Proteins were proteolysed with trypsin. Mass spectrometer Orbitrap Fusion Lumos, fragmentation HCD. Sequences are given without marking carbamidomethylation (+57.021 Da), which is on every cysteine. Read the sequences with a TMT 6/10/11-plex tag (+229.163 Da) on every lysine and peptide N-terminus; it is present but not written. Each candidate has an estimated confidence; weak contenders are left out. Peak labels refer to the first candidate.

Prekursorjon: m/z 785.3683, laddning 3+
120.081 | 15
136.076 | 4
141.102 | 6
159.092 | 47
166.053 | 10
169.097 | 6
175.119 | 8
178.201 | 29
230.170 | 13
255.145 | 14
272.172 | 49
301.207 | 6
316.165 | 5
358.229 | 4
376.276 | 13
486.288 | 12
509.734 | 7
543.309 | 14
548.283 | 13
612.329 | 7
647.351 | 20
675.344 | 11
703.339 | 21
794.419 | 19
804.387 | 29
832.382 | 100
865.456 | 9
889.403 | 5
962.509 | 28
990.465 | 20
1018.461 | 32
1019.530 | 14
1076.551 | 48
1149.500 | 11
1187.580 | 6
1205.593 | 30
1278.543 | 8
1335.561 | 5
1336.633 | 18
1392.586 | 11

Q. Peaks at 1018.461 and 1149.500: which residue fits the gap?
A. The gap equals 131.039 and corresponds to methionine (M), which has a residue mass of 131.040.

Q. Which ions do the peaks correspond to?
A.
* 175.119 = y1+
* 272.172 = y2+
* 548.283 = y4+
* 647.351 = y5+
* 794.419 = y6+
* 865.456 = y7+
* 962.509 = y8+
* 1019.530 = y9+
* 1076.551 = y10+
* 1205.593 = y11+
* 1336.633 = y12+
* 301.207 = b1+
* 358.229 = b2+
* 486.288 = b3+
* 543.309 = b4+
* 703.339 = b5+
* 832.382 = b6+
* 1018.461 = b7+
* 1149.500 = b8+
* 1278.543 = b9+
* 1335.561 = b10+
* 1392.586 = b11+
* 255.145 = y2-NH3+
* 1187.580 = y11-H2O+
* 675.344 = a5+
* 804.387 = a6+
* 990.465 = a7+
* 141.102 = int PA-CO
* 169.097 = int PA
* 316.165 = int PAF
* 120.081 = immonium F
* 159.092 = immonium W
* 230.170 = cleaved tag

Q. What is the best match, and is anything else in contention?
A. AGQGCEWMEGGPAFVFEPR (99%)